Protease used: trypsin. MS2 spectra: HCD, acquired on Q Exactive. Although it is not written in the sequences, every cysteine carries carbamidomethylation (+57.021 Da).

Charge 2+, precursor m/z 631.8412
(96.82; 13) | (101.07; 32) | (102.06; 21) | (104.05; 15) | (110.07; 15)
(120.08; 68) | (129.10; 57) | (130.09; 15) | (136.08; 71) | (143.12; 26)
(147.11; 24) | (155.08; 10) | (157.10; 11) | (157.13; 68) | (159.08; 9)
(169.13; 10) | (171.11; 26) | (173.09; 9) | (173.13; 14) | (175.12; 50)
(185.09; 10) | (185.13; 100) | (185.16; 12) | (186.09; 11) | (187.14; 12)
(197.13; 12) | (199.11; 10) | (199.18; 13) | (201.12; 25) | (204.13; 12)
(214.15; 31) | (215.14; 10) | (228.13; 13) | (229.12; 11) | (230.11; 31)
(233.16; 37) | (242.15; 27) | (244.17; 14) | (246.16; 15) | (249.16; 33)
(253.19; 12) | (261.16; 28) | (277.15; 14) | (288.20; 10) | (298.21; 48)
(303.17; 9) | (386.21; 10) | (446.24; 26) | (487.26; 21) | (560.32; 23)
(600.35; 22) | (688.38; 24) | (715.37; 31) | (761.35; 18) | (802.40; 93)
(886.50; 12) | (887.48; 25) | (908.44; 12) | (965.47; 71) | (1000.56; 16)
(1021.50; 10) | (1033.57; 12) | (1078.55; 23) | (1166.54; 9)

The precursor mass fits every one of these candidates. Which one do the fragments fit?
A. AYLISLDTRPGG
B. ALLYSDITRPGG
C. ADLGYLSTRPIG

Select B (ALLYSDITRPGG). How many b and y ions match? 6 for A, 11 for B and 0 for C.

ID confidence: almost certain, 99%
Fragment annotation:
136.08  Imm-Y
157.13  a2
185.13  b2
230.11  y3
298.21  b3
386.21  y4
487.26  y5
600.35  y6
715.37  y7
802.40  y8
965.47  y9
1033.57  b9
1078.55  y10